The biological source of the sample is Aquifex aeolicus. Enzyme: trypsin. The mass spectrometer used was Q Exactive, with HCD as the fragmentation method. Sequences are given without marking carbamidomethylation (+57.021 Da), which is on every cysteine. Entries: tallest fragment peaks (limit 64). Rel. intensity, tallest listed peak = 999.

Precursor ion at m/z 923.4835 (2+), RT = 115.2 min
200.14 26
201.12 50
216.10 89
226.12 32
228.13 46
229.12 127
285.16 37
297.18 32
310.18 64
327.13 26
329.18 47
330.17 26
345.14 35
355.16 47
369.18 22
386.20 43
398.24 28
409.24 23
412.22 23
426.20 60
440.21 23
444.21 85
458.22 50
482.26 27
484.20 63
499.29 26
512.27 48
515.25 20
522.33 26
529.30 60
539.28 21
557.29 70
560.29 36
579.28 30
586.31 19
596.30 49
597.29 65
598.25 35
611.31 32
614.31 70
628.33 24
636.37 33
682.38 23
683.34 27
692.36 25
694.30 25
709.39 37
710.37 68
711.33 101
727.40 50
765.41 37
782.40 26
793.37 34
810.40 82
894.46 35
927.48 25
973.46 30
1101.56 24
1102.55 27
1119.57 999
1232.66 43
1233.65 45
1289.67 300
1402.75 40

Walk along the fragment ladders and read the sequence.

The precursor has m/z 923.4835 and charge 2+, which gives a neutral mass of 1844.952 Da.

y-ion series, C-terminus onward, starting at 19.018 (water plus a proton):
y2 310.18: +291.16 = possibly K + Y
y3 409.24: +99.06 = V
y4 522.33: +113.09 = L/I
y5 636.37: +114.04 = N
y6 765.41: +129.04 = E
y7 894.46: +129.05 = E
y9 1119.57: +225.11 = possibly P + Q
y10 1232.66: +113.09 = L/I
y11 1289.67: +57.01 = G
y12 1402.75: +113.08 = L/I
Difference between MH+ and the last y ion: 443.21 = a stretch that the mass alone does not identify

b ions: N-terminus first, starting mass one proton (1.007):
b2 229.12: +228.11 = possibly D + L/I, or E + V, or M + P
b3 330.17: +101.05 = T
b4 444.21: +114.04 = N
b5 557.29: +113.08 = L/I
b6 614.31: +57.02 = G
b7 727.40: +113.09 = L/I

Partial sequence: {228.11}TNLGL{225.11}EENLV{291.16}. L is written for L/I.

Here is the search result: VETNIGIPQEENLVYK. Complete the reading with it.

228.11: VE, 228.111 by calculation
225.11: PQ, 225.111 by calculation
291.16: YK, 291.158 by calculation
Total: 1844.952 Da calculated, 1844.952 Da from the precursor.

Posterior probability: 99%
Marked peaks: 200.14 is internal-NI-CO, 201.12 is a2, 216.10 is internal-TN, 226.12 is internal-PQ, 228.13 is internal-NI, 229.12 is b2, 285.16 is internal-NIG, 310.18 is y2, 327.13 is internal-ETN-H2O, 329.18 is internal-TNI, 330.17 is b3, 345.14 is internal-ETN, 355.16 is internal-PQE, 386.20 is internal-TNIG, 398.24 is internal-NIGI, 409.24 is y3, 426.20 is b4-H2O, 444.21 is b4, 458.22 is internal-ETNI, 484.20 is internal-PQEE, 522.33 is y4, 529.30 is a5, 539.28 is b5-H2O, 557.29 is b5, 560.29 is y9++, 596.30 is b6-H2O, 597.29 is b6-NH3, 598.25 is internal-PQEEN, 614.31 is b6, 636.37 is y5, 709.39 is b7-H2O, 710.37 is b7-NH3, 711.33 is internal-PQEENL, 727.40 is b7, 765.41 is y6, 894.46 is y7, 1101.56 is y9-H2O, 1102.55 is y9-NH3, 1119.57 is y9, 1232.66 is y10, 1289.67 is y11, 1402.75 is y12